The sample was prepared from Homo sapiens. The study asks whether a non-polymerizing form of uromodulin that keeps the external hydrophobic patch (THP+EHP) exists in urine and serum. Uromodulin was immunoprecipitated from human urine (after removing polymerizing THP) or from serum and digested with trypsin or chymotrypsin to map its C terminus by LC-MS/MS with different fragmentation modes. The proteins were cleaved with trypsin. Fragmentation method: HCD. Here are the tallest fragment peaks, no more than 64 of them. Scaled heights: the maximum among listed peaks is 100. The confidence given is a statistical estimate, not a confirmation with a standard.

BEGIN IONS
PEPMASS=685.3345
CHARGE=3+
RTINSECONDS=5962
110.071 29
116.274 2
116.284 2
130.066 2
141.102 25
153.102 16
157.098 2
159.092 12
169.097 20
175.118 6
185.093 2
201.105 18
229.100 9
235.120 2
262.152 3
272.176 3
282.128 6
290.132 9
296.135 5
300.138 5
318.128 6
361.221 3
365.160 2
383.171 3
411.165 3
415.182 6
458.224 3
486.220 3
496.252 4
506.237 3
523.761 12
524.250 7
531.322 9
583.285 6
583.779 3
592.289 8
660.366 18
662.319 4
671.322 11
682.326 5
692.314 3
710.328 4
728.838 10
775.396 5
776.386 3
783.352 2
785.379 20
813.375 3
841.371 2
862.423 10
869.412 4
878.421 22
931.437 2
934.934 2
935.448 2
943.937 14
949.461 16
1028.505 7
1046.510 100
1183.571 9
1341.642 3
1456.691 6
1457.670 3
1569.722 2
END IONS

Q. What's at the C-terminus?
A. R (arginine).

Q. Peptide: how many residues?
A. It has 19 residues.

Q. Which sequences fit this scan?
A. APMWLNGTHPSSDEGIVSR
Match confidence: good
Also possible: none close

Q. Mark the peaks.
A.
ion	m/z
Imm-H	110.07
a2	141.10
int(PS-CO)	157.10
Imm-W	159.09
b2	169.10
y1	175.12
int(PS)	185.09
int(PM-CO)	201.11
int(PM)	229.10
int(HP)	235.12
y2	262.15
b3-H2O	282.13
int(MW-CO)	290.13
int(GTH)	296.14
b3	300.14
int(MW)	318.13
y3	361.22
int(PMW)	415.18
a4	458.22
b4	486.22
y10^2	523.76
y5	531.32
y11-H2O^2	583.29
y11-NH3^2	583.78
y11^2	592.29
y6	660.37
y13-H2O^2	662.32
y13^2	671.32
y7	775.40
y8	862.42
y16-NH3^2	869.41
y9-H2O	931.44
y17-NH3^2	934.93
y9	949.46
y10-H2O	1028.51
y10	1046.51
y11	1183.57
y13	1341.64

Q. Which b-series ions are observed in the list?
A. b2, b3 and b4.

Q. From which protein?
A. Uromodulin (UMOD, P07911), residues 227 to 245.

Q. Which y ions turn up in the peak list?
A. y1, y2, y3, y5, y6, y7, y8, y9, y10, y11 and y13.

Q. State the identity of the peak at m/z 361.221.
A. The signal at m/z 361.221 is annotated y3: the last 3 residues (VSR), charge 1+.